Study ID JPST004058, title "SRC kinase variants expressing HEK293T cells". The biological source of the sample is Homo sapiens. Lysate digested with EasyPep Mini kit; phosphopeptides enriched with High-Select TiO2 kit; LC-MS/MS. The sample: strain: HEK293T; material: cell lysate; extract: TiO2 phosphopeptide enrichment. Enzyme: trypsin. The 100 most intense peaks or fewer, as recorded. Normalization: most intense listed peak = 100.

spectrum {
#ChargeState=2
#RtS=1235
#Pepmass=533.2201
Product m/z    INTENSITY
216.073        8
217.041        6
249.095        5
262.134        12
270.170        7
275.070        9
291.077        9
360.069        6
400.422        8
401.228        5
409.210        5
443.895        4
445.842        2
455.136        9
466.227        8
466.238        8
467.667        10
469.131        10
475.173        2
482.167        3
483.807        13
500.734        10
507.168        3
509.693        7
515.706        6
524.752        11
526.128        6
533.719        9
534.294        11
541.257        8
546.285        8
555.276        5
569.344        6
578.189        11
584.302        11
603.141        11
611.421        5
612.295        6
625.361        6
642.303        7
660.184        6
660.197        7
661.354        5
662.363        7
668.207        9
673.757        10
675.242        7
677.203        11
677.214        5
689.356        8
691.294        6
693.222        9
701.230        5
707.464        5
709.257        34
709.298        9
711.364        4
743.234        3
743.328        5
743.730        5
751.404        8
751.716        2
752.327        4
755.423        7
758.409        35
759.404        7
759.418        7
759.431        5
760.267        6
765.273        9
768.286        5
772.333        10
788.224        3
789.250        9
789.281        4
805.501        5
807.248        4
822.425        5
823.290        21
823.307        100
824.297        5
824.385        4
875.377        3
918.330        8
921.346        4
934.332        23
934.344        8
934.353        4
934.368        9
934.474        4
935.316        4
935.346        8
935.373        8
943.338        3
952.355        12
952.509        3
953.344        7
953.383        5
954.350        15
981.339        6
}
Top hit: LENY[Phospho]GFDK (prob. 0.99)
Mods: phosphorylation on Y4 | Mass error: +3.8 ppm | Matched intensity: 23% | Backbone bonds with an ion: 5 of 7 | Source protein: PMS1 protein homolog 1 (PMS1, P54277) | Position in protein: 44-51
Marked peaks:
- y6, 823.307
- y5, 709.257
- y7-H2O, 934.332
- y7, 952.355
- y7-H2O 2+, 467.667
- y4, 466.227
- y3, 409.210
- y7-NH3, 935.316